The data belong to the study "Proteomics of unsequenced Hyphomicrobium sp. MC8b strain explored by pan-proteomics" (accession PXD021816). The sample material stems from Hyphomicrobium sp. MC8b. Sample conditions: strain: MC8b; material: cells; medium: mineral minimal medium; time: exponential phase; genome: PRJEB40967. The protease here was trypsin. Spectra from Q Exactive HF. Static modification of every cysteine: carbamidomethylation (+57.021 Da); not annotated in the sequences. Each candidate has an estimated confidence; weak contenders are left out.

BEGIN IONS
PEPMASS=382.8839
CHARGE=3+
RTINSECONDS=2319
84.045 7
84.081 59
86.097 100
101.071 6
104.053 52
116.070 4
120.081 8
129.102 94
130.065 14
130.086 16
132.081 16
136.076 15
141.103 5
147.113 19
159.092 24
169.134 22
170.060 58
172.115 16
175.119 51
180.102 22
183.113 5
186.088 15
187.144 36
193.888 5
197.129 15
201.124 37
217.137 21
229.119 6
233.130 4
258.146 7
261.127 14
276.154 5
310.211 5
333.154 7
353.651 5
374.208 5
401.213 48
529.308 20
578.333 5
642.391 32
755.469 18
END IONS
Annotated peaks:
- imm E-H2O, 84.05
- imm K-NH3, 84.08
- imm L/I, 86.10
- imm M, 104.05
- y1, 175.12
- b2-CH4SO, 197.13
- a2, 233.13
- b2, 261.13
- y3, 401.21
- y4, 529.31
- y5, 642.39
- y6, 755.47
Possible identities:
1) M[+15.9949]LMILKPER	95%
Theoretical neutral mass: 1145.6301 Da
Precursor mass error: -0.2 ppm
Residues the ladder does not order: M1-L2, P7-E8